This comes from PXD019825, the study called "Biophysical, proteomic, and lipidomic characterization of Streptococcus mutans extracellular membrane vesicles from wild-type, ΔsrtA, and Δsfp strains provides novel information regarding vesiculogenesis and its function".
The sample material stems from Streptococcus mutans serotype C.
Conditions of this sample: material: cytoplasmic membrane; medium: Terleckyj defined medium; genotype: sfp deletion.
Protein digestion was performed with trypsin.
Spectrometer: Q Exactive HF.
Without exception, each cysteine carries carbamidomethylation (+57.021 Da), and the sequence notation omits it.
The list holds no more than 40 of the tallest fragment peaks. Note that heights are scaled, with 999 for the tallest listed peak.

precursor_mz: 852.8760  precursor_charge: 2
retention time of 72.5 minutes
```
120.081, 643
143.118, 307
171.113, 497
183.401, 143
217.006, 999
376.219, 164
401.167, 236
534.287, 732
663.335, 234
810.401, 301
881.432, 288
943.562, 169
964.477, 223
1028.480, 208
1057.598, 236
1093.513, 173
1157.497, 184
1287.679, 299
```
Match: AVDDFEM[+15.9949]AFEGTGATK [99%]
Modified residues: oxidation on M7; Chemical formula: C73H109N17O28S; Theoretical neutral mass: 1703.7349 Da; Intensity explained: 69%; Bonds covered: 9 of 15; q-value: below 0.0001; From protein: Flavodoxin (IGS65_001860, A0AAX1K3W4); Residues: 101-116; Protein's organism: Streptococcus mutans
Interpreted peaks:
376.219 y4
534.287 y6
663.335 y7
810.401 y8
881.432 y9
1028.480 y10
1157.497 y11
171.113 b2
401.167 b4
964.477 y10-CH4SO
1093.513 y11-CH4SO
143.118 a2
120.081 immonium F